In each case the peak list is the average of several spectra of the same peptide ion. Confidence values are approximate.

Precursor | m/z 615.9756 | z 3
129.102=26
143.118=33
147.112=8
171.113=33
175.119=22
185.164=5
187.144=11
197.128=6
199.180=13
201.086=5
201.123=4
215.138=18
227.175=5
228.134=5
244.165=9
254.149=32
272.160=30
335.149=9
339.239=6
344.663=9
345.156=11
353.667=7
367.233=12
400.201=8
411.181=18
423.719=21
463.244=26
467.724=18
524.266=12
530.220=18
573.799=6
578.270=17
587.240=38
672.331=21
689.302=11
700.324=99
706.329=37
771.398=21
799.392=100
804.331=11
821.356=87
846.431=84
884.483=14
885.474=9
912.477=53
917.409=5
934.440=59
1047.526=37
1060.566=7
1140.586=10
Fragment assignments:
  175.12 y1
  335.15 y2
  463.24 y3
  578.27 y4
  706.33 y5
  353.67 y5(2+)
  821.36 y6
  411.18 y6(2+)
  934.44 y7
  467.72 y7(2+)
  1047.53 y8
  524.27 y8(2+)
  573.80 y9(2+)
  530.22 b4
  587.24 b5
  700.32 b6
  799.39 b7
  400.20 b7(2+)
  912.48 b8
  1140.59 b10
  689.30 y5-NH3
  344.66 y5-H2O(2+)
  345.16 y5-NH3(2+)
  804.33 y6-NH3
  917.41 y7-NH3
  672.33 a6
  771.40 a7
  884.48 a8
  143.12 int. GI-CO
  171.11 int. GI
  199.18 int. LI-CO
  227.18 int. LI
  885.47 a8 iso1
First choice: REEDGIVLIDQDKC(cam)R [very high]
Elemental formula: C75H128N24O28S; Order not fixed by the main ion series: R1-D4

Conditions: Biological source: Escherichia coli. Ions fragmented via HCD.